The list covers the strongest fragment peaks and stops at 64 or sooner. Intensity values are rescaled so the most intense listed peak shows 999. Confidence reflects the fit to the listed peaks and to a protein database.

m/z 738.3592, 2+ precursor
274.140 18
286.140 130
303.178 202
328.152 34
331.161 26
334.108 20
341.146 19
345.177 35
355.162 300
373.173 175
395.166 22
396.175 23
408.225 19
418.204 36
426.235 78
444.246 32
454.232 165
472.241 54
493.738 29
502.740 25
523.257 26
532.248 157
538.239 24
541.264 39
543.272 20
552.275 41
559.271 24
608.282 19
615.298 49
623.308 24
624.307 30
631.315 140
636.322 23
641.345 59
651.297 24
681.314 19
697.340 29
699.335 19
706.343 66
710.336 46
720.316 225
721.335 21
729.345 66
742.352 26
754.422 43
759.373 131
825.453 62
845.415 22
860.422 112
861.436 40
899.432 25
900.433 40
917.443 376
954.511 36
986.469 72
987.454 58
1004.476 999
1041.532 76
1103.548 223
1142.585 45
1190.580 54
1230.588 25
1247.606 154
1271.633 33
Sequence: DLGSVSGTQVNDQR, 99%
Chemical formula: C58H98N20O25
Theoretical neutral mass: 1474.7012 Da
Cleavages seen: 11 of 13
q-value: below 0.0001
Measured neutral mass: 1474.704 Da
Assigned peaks:
274.140  int SVS
286.140  b3+
303.178  y2+
331.161  int GSVS
345.177  a4+
355.162  b4-H2O+
373.173  b4+
418.204  y3+
444.246  a5+
454.232  b5-H2O+
472.241  b5+
493.738  y9-H2O++
502.740  y9++
532.248  y4+
541.264  b6-H2O+
543.272  y10-H2O++
552.275  y10++
559.271  b6+
615.298  y12-H2O++
624.307  y12++
631.315  y5+
699.335  b8-H2O+
729.345  parent-H2O++
742.352  y6-NH3+
759.373  y6+
860.422  y7+
899.432  y8-H2O+
917.443  y8+
986.469  y9-H2O+
987.454  y9-NH3+
1004.476  y9+
1103.548  y10+
1190.580  y11+
1247.606  y12+

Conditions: The biological material was derived from Myxococcus xanthus DK 1622. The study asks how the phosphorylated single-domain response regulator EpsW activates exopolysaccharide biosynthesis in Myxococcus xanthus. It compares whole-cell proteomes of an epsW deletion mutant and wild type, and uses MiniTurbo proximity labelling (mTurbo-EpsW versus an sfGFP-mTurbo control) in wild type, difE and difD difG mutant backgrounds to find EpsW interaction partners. The sample: strain: DK1622 background; material: cells. The digesting enzyme was trypsin. The spectra come from Orbitrap Exploris 480, and fragmentation was by HCD.